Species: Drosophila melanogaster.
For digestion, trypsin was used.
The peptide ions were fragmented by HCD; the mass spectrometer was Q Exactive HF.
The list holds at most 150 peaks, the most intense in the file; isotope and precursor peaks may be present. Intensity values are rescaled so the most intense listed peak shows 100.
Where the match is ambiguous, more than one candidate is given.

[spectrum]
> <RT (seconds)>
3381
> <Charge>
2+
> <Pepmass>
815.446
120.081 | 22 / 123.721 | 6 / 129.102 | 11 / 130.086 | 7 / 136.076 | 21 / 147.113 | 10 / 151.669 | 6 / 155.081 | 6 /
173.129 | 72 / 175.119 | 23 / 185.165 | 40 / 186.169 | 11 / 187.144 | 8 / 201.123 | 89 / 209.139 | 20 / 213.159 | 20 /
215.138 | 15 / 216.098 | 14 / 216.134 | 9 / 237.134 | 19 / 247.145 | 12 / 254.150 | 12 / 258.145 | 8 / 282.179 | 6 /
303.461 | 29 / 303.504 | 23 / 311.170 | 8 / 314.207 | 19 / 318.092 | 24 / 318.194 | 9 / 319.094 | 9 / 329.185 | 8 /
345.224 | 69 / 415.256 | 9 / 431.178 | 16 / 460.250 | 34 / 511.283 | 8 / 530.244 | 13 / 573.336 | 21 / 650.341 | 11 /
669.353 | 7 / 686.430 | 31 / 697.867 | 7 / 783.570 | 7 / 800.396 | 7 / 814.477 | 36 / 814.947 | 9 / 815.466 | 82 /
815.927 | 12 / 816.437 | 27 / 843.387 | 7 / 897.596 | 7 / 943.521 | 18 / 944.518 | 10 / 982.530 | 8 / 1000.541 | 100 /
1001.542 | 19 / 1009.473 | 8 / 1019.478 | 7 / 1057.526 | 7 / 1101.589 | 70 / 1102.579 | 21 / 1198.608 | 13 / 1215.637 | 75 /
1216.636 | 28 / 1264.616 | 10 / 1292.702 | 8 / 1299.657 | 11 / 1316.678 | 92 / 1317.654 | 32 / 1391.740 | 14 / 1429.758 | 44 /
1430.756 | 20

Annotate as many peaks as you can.
175.119 y1, 345.224 y3, 460.250 y4, 573.336 y5, 943.521 y8, 1000.541 y9, 1101.589 y10, 1215.637 y11, 1316.678 y12, 1429.758 y13, 201.123 b2, 314.207 b3, 415.256 b4, 982.530 y9-18, 1198.608 y11-17, 1299.657 y12-17, 511.283 b5-18, 669.353 b7-18, 173.129 a2, 185.165 internal VL-28, 187.144 internal LT-28, 213.159 internal VL, 215.138 internal LT, 216.098 internal TN, 186.169 internal VL-28 13C, 944.518 y8 13C, 1001.542 y9 13C, 1216.636 y11 13C, 1430.756 y13 13C

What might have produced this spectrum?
{"TVLTNTGQELIDGLR": 0.99}

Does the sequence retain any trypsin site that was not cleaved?
The peptide contains none.

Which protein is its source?
COP9 signalosome complex subunit 4 (CSN4, Q9V345), residues 39 to 53.